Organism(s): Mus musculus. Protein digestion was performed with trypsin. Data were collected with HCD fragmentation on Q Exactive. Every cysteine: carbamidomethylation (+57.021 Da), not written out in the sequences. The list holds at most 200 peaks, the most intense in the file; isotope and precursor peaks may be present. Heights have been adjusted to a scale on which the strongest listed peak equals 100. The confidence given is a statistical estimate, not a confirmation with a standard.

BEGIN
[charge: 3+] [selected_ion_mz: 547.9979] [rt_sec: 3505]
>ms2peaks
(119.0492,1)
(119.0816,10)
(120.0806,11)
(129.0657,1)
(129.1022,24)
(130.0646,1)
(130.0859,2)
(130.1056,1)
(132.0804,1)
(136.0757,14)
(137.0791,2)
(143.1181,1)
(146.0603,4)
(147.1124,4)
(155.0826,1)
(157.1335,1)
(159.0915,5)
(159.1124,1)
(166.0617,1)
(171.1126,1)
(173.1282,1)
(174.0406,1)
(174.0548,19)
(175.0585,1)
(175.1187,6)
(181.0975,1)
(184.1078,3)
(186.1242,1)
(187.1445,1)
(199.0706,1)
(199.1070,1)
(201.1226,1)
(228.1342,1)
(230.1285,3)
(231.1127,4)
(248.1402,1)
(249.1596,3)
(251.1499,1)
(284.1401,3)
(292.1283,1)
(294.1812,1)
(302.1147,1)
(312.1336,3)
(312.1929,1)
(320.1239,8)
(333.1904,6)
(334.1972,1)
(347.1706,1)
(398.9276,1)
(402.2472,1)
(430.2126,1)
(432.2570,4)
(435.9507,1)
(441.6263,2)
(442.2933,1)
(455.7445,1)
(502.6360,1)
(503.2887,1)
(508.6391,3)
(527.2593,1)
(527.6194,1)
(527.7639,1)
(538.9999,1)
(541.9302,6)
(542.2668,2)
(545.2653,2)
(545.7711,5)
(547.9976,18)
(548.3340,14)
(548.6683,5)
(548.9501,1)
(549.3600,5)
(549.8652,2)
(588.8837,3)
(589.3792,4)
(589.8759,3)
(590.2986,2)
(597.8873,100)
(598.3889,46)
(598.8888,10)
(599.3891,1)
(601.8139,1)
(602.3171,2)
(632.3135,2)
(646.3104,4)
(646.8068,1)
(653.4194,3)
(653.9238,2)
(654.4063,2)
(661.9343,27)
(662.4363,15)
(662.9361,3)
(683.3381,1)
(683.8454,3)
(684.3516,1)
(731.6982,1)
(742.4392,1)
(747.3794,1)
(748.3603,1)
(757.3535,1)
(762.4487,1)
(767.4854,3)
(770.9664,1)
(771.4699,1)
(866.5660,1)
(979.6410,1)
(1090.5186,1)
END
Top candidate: TW(diox)KPTLVILRINR
Posterior probability: 90%
Elemental formula: C75H128N22O19
Mass error: -0.4 ppm
Cleavages seen: 7 of 12
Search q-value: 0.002
Observed mass: 1640.972 Da
Assignments: 159.09 (Imm-W); 171.11 (int PT-28); 175.12 (y1); 181.10 (int PT-18); 199.11 (int PT); 228.13 (int IN); 292.13 (a2); 294.18 (int PTL-18); 302.11 (b2-18); 312.19 (int PTL); 320.12 (b2); 347.17 (int W(diox)K); 398.93 (y10^3+); 402.25 (y3); 430.21 (b3-18); 441.63 (y11^3+); 442.29 (y7^2+); 527.26 (b4-18); 545.27 (b4); 548.00 (precursor^3+); 548.33 (precursor^3+ isotope); 548.67 (precursor^3+ 2nd isotope); 588.88 (y10-18^2+); 589.38 (y10-17^2+); 589.88 (y10-17^2+ isotope); 597.89 (y10^2+); 598.39 (y10^2+ isotope); 598.89 (y10^2+ 2nd isotope); 599.39 (y10^2+ 3rd isotope); 653.42 (y11-17^2+); 653.92 (y11-17^2+ isotope); 654.41 (y5-17); 661.93 (y11^2+); 662.44 (y11^2+ isotope); 662.94 (y11^2+ 2nd isotope); 762.45 (y12-17^2+); 767.49 (y6-17); 770.97 (y12^2+); 771.47 (y12^2+ isotope); 979.64 (y8-17)